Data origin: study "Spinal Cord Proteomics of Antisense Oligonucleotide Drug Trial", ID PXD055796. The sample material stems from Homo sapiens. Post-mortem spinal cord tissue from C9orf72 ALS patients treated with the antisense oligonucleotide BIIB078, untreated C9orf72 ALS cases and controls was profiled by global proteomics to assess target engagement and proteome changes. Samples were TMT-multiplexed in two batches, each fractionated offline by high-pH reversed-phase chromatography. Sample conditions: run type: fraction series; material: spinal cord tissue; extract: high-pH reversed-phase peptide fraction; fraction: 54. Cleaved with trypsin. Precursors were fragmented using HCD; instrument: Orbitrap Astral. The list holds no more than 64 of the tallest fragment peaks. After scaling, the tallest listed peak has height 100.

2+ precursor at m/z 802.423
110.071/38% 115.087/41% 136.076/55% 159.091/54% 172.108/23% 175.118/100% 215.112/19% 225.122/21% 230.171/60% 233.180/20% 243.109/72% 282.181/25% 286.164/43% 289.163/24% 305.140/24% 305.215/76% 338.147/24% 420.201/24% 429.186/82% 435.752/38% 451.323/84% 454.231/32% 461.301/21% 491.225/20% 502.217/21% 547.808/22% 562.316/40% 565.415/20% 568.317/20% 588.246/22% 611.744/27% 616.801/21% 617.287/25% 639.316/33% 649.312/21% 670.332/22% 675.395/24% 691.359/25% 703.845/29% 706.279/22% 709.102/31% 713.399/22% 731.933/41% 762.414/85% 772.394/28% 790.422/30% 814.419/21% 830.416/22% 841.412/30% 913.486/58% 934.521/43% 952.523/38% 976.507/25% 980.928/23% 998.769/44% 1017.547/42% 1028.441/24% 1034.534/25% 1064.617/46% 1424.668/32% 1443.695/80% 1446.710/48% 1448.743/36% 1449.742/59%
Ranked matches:
- (tmtpro)-QEEVWPALGDR 0.99
Formula: C65[13C]7H111N17[15N]2O22 | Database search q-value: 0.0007 | Precursor neutral mass: 1602.831 Da | Order not fixed by the main ion series: Q1-E2, P6-D10
Ion assignments:
110.071/38%[unassigned] 115.087/41%[unassigned] 136.076/55%[unassigned] 159.091/54%[imm W] 172.108/23%[unassigned] 175.118/100%[y1] 215.112/19%[unassigned] 225.122/21%[unassigned] 230.171/60%[unassigned] 233.180/20%[unassigned] 243.109/72%[unassigned] 282.181/25%[unassigned] 286.164/43%[unassigned] 289.163/24%[unassigned] 305.140/24%[unassigned] 305.215/76%[whole tag] 338.147/24%[unassigned] 420.201/24%[unassigned] 429.186/82%[unassigned] 435.752/38%[unassigned] 451.323/84%[unassigned] 454.231/32%[unassigned] 461.301/21%[unassigned] 491.225/20%[unassigned] 502.217/21%[unassigned] 547.808/22%[unassigned] 562.316/40%[b2] 565.415/20%[unassigned] 568.317/20%[unassigned] 588.246/22%[unassigned] 611.744/27%[unassigned] 616.801/21%[unassigned] 617.287/25%[unassigned] 639.316/33%[unassigned] 649.312/21%[unassigned] 670.332/22%[unassigned] 675.395/24%[unassigned] 691.359/25%[b3] 703.845/29%[unassigned] 706.279/22%[unassigned] 709.102/31%[unassigned] 713.399/22%[unassigned] 731.933/41%[unassigned] 762.414/85%[unassigned] 772.394/28%[unassigned] 790.422/30%[b4] 814.419/21%[y7] 830.416/22%[unassigned] 841.412/30%[unassigned] 913.486/58%[y8] 934.521/43%[unassigned] 952.523/38%[unassigned] 976.507/25%[b5] 980.928/23%[unassigned] 998.769/44%[unassigned] 1017.547/42%[unassigned] 1028.441/24%[unassigned] 1034.534/25%[unassigned] 1064.617/46%[unassigned] 1424.668/32%[unassigned] 1443.695/80%[unassigned] 1446.710/48%[unassigned] 1448.743/36%[unassigned] 1449.742/59%[unassigned]